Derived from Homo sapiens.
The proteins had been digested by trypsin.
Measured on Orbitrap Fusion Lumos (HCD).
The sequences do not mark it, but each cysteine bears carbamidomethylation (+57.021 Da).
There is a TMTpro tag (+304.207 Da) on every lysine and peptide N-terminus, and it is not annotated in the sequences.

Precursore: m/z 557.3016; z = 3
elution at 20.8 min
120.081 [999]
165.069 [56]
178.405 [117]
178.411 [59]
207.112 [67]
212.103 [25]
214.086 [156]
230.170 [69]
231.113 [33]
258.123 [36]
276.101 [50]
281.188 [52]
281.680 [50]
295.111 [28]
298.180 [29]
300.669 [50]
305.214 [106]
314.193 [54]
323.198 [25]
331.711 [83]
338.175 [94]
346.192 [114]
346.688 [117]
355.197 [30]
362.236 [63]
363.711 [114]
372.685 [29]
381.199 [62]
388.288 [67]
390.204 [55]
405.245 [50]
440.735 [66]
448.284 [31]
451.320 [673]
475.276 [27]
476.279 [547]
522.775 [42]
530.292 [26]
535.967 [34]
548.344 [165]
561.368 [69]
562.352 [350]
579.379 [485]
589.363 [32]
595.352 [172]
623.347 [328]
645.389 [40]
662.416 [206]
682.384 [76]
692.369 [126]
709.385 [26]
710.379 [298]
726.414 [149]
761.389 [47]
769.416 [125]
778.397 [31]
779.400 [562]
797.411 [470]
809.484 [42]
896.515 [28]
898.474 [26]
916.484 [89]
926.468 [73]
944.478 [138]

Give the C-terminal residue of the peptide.
Lysine, K.

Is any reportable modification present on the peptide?
Yes, record oxidation on M7.

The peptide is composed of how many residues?
9 residues in total.

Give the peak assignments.
451.320 y_1 +K | 579.379 y_2 +Q | 726.414 y_3 +M[Oxidation] | 363.711 y_3++ | 362.236 b_1 +G | 476.279 b_2 +N | 623.347 b_3 +F | 710.379 b_4 +S | 797.411 b_5 +S | 944.478 b_6 +F | 561.368 y_2-H2O | 562.352 y_2-NH3 | 281.680 y_2-NH3++ | 662.416 y_3-CH4SO | 709.385 y_3-NH3 | 331.711 y_3-CH4SO++ | 355.197 y_3-NH3++ | 809.484 y_4-CH4SO | 896.515 y_5-CH4SO | 692.369 b_4-H2O | 779.400 b_5-H2O | 926.468 b_6-H2O | 448.284 a_2 | 595.352 a_3 | 682.384 a_4 | 769.416 a_5 | 916.484 a_6 | 535.967 parent-CH4SO+++ | 276.101 M[Oxidation]Q internal | 295.111 FM[Oxidation] internal | 120.081 immonium F | 305.214 cleaved tag

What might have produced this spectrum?
GNFSSFM[Oxidation]QK
How sure: 99%

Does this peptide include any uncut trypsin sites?
There are none.

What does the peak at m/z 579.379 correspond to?
That's y_2 at m/z 579.379, in other words the last 2 residues (QK), charge 1+.

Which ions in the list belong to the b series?
b1, b2, b3, b4, b5 and b6.